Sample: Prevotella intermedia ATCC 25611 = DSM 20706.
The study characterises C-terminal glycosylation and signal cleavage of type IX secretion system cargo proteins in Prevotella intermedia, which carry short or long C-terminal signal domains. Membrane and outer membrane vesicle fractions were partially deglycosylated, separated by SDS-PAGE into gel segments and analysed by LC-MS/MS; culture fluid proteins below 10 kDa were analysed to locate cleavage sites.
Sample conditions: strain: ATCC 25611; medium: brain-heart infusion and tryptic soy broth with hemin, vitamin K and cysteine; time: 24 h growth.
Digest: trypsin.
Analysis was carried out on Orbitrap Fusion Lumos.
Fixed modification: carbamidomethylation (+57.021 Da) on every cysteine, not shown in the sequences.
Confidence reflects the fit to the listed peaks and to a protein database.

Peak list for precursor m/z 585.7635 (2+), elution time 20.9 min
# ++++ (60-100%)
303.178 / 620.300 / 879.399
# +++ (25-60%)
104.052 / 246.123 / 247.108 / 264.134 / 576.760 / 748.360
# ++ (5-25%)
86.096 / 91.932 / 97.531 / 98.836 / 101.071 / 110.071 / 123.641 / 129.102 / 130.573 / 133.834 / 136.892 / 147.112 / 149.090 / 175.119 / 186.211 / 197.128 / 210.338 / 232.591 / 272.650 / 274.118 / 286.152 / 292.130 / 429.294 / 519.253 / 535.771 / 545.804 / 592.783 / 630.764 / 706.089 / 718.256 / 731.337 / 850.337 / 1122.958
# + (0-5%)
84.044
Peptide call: QYMQTTDQR, secure, 99%
Modifications: none
Calculated mass: 1169.5135 Da
Share of listed intensity explained: 65%
Bond coverage: 6 of 8
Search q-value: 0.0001
From protein: Phosphopantetheine adenylyltransferase (coaD, A0AAD1BGD0)
Neutral mass: 1169.512 Da
Order not shown by the fragments: Q1-Y2, T6-D7
Peaks accounted for: 84.044 -> Q-NH3 immonium; 101.071 -> a1; 104.052 -> M immonium; 175.119 -> y1; 264.134 -> a2; 274.118 -> b2-H2O; 286.152 -> y2-NH3; 292.130 -> b2; 303.178 -> y2; 519.253 -> y4; 576.760 -> parent-H2O^2+; 620.300 -> y5; 731.337 -> y6-NH3; 748.360 -> y6; 850.337 -> b7-H2O; 879.399 -> y7